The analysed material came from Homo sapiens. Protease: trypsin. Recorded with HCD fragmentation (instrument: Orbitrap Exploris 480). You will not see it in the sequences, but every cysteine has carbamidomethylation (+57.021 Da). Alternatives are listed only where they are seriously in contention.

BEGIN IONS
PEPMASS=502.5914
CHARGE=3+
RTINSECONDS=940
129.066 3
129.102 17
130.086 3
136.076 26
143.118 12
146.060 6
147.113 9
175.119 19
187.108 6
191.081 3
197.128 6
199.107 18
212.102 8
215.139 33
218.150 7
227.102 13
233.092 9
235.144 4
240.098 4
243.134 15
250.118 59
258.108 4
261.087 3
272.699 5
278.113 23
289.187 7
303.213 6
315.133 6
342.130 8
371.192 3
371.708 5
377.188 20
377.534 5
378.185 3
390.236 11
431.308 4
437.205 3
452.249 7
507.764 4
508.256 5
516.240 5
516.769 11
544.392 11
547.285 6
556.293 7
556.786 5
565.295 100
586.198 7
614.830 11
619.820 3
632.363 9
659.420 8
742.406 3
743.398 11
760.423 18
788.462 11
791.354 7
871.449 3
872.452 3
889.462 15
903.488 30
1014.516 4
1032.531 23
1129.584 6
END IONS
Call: NYVPEDEDLKKR
How sure: confident
Next best: nothing close
Modified residues: none
Share of listed intensity explained: 60%
Backbone bonds with an ion: 10 of 11
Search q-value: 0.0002
From protein: Coiled-coil domain-containing protein 12 (CCDC12, Q8WUD4)
Protein positions: 61-72
Taxon: Homo sapiens
Precursor neutral mass: 1504.752 Da
Fragment annotation:
mz,ion
175.119,y1
303.213,y2
431.308,y3
544.392,y4
272.699,y4²⁺
659.420,y5
788.462,y6
903.488,y7
452.249,y7²⁺
1032.531,y8
516.769,y8²⁺
1129.584,y9
565.295,y9²⁺
614.830,y10²⁺
278.113,b2
1014.516,y8-H2O
507.764,y8-H2O²⁺
508.256,y8-NH3²⁺
556.293,y9-H2O²⁺
556.786,y9-NH3²⁺
261.087,b2-NH3
250.118,a2
197.128,int. VP
199.107,int. PE-CO
227.102,int. PE
342.130,int. PED
586.198,int. PEDED
136.076,imm(Y)